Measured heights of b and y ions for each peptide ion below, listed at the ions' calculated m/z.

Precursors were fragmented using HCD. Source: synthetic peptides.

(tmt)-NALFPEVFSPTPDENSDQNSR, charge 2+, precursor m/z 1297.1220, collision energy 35
```text
175.119; I=6 "y1",
262.151; I=3 "y2",
344.213; I=27 "b1",
376.194; I=2 "y3",
415.250; I=66 "b2",
504.252; I=34 "y4",
528.334; I=100 "b3",
619.279; I=3 "y5",
675.403; I=76 "b4",
706.311; I=3 "y6",
772.456; I=2 "b5",
820.354; I=8 "y7",
901.498; I=15 "b6",
949.397; I=25 "y8",
1000.567; I=9 "b7",
1064.424; I=1 "y9",
1147.635; I=7 "b8",
1161.477; I=10 "y10",
1234.667; I=7 "b9",
1262.524; I=2 "y11",
1359.577; I=14 "y12",
1432.767; I=1 "b11",
1446.609; I=8 "y13",
1593.678; I=7 "y14",
1692.746; I=2 "y15"
```

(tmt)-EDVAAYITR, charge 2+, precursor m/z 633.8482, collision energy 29
```text
175.119; I=75 "y1",
359.213; I=25 "b1",
474.240; I=100 "b2",
694.388; I=25 "y6",
715.382; I=75 "b5",
793.457; I=100 "y7",
878.446; I=75 "b6",
908.484; I=50 "y8",
991.530; I=50 "b7",
1092.578; I=25 "b8"
```

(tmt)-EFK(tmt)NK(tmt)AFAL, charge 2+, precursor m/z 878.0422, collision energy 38
```text
359.213; I=52 "b1",
506.281; I=15 "b2",
625.405; I=7 "y7++",
667.924; I=67 "b5++",
698.939; I=28 "y8++",
703.442; I=100 "b6++",
776.976; I=97 "b7++",
778.502; I=19 "y5",
812.495; I=57 "b8++",
863.539; I=21 "b3",
892.545; I=21 "y6",
977.582; I=21 "b4",
1396.872; I=21 "y8"
```

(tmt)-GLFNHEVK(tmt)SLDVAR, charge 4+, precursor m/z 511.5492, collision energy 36
```text
175.119; I=27 "y1",
246.156; I=3 "y2",
287.192; I=7 "b1",
345.224; I=41 "y3",
399.727; I=29 "b5++",
400.276; I=29 "b2",
460.251; I=12 "y4",
461.603; I=20 "y10+++",
461.943; I=23 "b8+++",
464.248; I=31 "b6++",
490.954; I=3 "b9+++",
499.618; I=2 "y11+++",
509.316; I=45 "y7++",
513.782; I=4 "b7++",
547.344; I=32 "b3",
558.851; I=100 "y8++",
566.991; I=14 "b11+++",
573.336; I=5 "y5",
600.014; I=3 "b12+++",
623.372; I=85 "y9++",
623.693; I=5 "b13+++",
660.367; I=19 "y6",
661.387; I=96 "b4",
691.901; I=18 "y10++",
692.411; I=12 "b8++",
748.923; I=4 "y11++",
798.446; I=3 "b5",
822.457; I=1 "y12++"
```